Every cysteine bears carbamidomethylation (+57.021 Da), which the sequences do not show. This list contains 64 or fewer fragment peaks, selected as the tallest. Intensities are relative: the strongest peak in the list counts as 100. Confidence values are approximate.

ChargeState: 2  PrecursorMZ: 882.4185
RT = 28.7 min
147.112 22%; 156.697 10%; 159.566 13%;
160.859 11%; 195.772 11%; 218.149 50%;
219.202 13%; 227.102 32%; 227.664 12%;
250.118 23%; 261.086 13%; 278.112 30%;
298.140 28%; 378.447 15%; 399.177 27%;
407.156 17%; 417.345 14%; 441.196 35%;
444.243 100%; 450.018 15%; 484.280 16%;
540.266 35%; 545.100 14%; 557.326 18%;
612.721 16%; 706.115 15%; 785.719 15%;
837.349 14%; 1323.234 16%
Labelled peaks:
y1+ 147.112
y2+ 218.149
y4+ 444.243
y5+ 557.326
b3+ 399.177
internal PEA 298.140
Plausible peptides:
1. FNHQM[Oxidation]GETFVLPEAK (90%)
Elemental formula: C79H118N20O24S; Monoisotopic mass: 1762.8349 Da; Intensity explained: 38%; Cleavages seen: 5 of 14; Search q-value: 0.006; From protein: Tryptophan--tRNA ligase (Fjoh_0990, A5FLA4); Location: 163-177; Measured neutral mass: 1762.822 Da; Residues the ladder does not order: F1-H3, Q4-V10, P12-E13

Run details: Sample: Flavobacterium johnsoniae UW101. Experimental condition: strain: UW101; material: soluble fraction; extract: SDS-PAGE gel bands, trypsin digest. Digest: trypsin. Data acquired on Orbitrap Fusion Lumos.